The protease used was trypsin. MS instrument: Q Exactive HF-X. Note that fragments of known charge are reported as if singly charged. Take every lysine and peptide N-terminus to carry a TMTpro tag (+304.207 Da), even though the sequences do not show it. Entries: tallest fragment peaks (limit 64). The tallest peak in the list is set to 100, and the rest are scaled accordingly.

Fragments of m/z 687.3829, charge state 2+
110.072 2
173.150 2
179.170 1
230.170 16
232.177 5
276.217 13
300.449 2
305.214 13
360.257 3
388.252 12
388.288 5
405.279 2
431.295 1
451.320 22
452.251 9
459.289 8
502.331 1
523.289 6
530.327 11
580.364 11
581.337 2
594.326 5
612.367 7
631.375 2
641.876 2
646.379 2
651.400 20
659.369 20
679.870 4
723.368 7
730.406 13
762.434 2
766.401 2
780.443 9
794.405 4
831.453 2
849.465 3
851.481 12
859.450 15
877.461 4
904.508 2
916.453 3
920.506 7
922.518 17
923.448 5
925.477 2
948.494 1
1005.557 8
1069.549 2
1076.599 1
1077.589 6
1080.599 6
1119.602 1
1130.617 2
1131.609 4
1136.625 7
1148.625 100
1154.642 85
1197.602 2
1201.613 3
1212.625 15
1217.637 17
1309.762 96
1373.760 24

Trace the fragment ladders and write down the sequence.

For the precursor at m/z 687.3829 in charge state 2+, the neutral mass is 1372.751 Da.

For the y series, read from the C-terminus and start from water plus a proton (19.018):
y1 451.320: +432.302 = K(+304.21)
y2 580.364: +129.044 = perhaps E
y3 651.400: +71.036 = A
y4 780.443: +129.043 = E
y5 851.481: +71.038 = A
y6 922.518: +71.037 = A
The whole peptide (MH+) lies 451.24 above the last y ion, matching M(+15.99) with the terminal +304.21

The b series is read from the N-terminus and starts from a proton (1.007):
b1 452.251: +451.244 = M(+15.99) with the terminal +304.21
b2 523.289: +71.038 = A
b3 594.326: +71.037 = A
b4 723.368: +129.042 = E
b5 794.405: +71.037 = A
b6 923.448: +129.043 = perhaps E
Whole peptide (MH+, less water) minus the last b ion: 432.30 = K(+304.21)

From these steps alone: M[Oxidation]AAEA[129.043 Da]K.

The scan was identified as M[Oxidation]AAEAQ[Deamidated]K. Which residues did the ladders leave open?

129.043 Da is Q[Deamidated], whose residues add up to 129.043.
Calculated mass 1372.752 Da; observed 1372.751 Da.

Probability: 0.99
Fragment assignments: 451.320 [y1 +K]; 580.364 [y2 +Q[Deamidated]]; 651.400 [y3 +A]; 780.443 [y4 +E]; 851.481 [y5 +A]; 922.518 [y6 +A]; 452.251 [b1 +M[Oxidation]]; 523.289 [b2 +A]; 594.326 [b3 +A]; 723.368 [b4 +E]; 794.405 [b5 +A]; 923.448 [b6 +Q[Deamidated]]; 762.434 [y4-H2O]; 904.508 [y6-H2O]; 459.289 [b2-CH4SO]; 530.327 [b3-CH4SO]; 659.369 [b4-CH4SO]; 730.406 [b5-CH4SO]; 859.450 [b6-CH4SO]; 1373.760 [prec]; 305.214 [whole tag]